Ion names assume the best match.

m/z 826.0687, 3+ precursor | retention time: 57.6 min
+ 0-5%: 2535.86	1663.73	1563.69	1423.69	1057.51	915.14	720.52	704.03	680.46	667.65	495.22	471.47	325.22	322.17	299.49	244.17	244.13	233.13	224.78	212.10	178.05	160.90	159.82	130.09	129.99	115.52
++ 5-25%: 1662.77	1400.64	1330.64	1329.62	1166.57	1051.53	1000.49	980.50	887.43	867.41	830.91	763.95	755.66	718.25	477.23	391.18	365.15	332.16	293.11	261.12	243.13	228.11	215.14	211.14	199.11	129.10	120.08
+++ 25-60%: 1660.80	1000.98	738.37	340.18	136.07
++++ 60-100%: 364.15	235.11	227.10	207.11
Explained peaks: y3 = 391.18 | y6 = 738.37 | y7 = 867.41 | y8 = 980.50 | y9 = 1051.53 | y10 = 1166.57 | y11 = 1329.62 | y12 = 1400.64 | y14 = 1660.80 | y14²⁺ = 830.91 | y15²⁺ = 887.43 | y17²⁺ = 1000.49 | b2 = 235.11 | b3 = 364.15 | b4 = 477.23 | a2 = 207.11 | internal PE-CO = 199.11 | internal LP = 211.14 | internal EL-CO = 215.14 | internal PE = 227.10 | internal PY-CO = 233.13 | internal EL = 243.13 | internal DK = 244.13 | internal PY = 261.12 | internal YE = 293.11 | internal ELP-H2O = 322.17 | internal PYA = 332.16 | internal ELP = 340.18 | internal PYAY = 495.22 | immonium Y = 136.07
Interpretation: AYELPELPYAYDALEPHIDKE
P(correct): 99%
Modified residues: none; Calculated mass: 2475.1846 Da; Error: -0.1 ppm; Intensity explained: 78%; Bond coverage: 13 of 20; Measured neutral mass: 2475.184 Da; Termini: one end was not made by the enzyme

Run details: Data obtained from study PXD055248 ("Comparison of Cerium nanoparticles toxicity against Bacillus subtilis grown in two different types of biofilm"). Sample origin: Bacillus subtilis. Sample details: strain: NCIB3610. The sample was digested using trypsin. The mass spectrometer was Q Exactive.